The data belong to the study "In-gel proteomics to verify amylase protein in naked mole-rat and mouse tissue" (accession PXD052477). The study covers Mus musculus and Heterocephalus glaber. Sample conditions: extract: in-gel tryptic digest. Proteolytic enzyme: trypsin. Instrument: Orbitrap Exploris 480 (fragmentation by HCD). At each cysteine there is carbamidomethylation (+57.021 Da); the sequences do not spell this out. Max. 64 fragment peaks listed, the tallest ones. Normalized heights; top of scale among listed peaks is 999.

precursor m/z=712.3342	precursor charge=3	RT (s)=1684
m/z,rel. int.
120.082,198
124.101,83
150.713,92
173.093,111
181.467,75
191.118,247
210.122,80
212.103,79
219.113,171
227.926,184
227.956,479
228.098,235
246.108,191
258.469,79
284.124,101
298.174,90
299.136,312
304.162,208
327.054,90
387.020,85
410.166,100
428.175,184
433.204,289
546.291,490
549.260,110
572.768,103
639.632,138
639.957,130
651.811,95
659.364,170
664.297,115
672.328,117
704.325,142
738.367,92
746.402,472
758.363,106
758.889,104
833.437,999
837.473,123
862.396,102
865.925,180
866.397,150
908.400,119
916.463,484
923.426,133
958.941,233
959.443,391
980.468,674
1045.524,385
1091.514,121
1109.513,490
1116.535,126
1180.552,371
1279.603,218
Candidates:
* AFADSGAHVVICDKDESSAR - 90%
Modified residues: only the fixed ones | Mass error: +2.7 ppm | Cleavages seen: 7 of 19 | Protein match: Dehydrogenase/reductase SDR family member 4 (HSD17B14, G5BAH2) | Location: 28-47 | Observed mass: 2133.981 Da | Residues whose order the peaks leave open: A1-F2, S5-A7, H8-V9, V10-K14, E16-R20
Identified fragments:
y5: 549.260
y6: 664.297
y11: 1279.603
y13^2: 758.363
y16^2: 865.925
y17^2: 923.426
y18^2: 958.941
y18^3: 639.632
b2: 219.113
a2: 191.118
imm F: 120.082
y18^2 iso1: 959.443
Probable second peptide in the scan: SGTAEM[Oxidation]SSILEER/2 at m/z 713.33, with b3 246.108, y2 304.162, y3 433.204, y4 546.291, y6 746.402, y7 833.437, y8 980.468, y9 1109.513, y10 1180.552